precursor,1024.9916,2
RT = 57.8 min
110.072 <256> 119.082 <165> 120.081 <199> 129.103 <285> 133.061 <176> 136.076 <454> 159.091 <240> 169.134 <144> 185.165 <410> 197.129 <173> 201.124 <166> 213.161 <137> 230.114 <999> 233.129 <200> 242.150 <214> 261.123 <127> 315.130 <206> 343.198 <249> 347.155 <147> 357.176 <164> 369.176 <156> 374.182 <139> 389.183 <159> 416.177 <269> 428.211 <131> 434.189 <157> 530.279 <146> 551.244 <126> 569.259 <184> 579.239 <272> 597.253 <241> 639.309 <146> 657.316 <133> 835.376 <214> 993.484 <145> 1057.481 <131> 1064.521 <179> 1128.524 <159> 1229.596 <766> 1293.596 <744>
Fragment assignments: [(374.182, "y3"), (835.376, "y7"), (1293.596, "y11"), (230.114, "b2"), (343.198, "b3"), (657.316, "b6"), (1229.596, "y11-CH4SO"), (569.259, "b5-NH3"), (639.309, "b6-H2O"), (315.130, "internal QDA"), (357.176, "internal LQD"), (428.211, "internal LQDA"), (110.072, "imm. H"), (120.081, "imm. F")]
Leading candidate: TQLQDAVPM(ox)TLGQEFHAF
Confidence in the match: strong, 85%
Modifications: oxidation on M9
Calculated mass: 2047.9673 Da
Bond coverage: 6 of 17
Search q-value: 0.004
Neutral mass: 2047.969 Da
Order not shown by the fragments: T1-Q2, Q4-A6, P8-L11, G12-F15, H16-F18

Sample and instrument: Cleavage enzyme: trypsin. Tandem mass spectra were obtained on Q Exactive by means of HCD fragmentation.